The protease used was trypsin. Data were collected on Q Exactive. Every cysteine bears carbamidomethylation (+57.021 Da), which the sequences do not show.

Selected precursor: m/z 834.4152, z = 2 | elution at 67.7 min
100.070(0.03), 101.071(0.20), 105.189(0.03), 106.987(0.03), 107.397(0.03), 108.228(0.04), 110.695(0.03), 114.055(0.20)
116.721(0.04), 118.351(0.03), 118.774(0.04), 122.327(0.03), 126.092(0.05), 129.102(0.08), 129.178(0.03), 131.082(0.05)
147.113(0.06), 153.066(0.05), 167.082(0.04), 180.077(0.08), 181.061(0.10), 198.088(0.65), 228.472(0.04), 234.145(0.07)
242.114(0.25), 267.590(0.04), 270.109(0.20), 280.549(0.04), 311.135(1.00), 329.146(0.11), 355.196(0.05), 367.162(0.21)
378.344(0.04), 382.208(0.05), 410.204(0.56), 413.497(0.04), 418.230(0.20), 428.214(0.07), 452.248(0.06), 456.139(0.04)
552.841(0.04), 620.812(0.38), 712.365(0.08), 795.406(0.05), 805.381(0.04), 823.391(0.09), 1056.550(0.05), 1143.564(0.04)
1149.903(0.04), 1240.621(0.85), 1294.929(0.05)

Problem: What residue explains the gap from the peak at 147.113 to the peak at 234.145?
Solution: Subtraction gives 87.032, which matches the residue mass of serine (S) (87.032).

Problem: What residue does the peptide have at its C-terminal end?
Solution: K = lysine.

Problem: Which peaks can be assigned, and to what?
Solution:
* 101.071 = immonium Q
* 114.055 = b1
* 129.102 = y1-H2O
* 147.113 = y1
* 234.145 = y2
* 242.114 = b2
* 270.109 = int(PGD)
* 311.135 = b3-H2O
* 329.146 = b3
* 367.162 = int(PPGD)
* 410.204 = b4-H2O
* 418.230 = y4
* 428.214 = b4
* 620.812 = y12^2
* 1143.564 = y11
* 1240.621 = y12

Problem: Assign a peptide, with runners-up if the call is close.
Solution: {"(+42.01)-AQSVPPGDINTQPSSK": 0.99}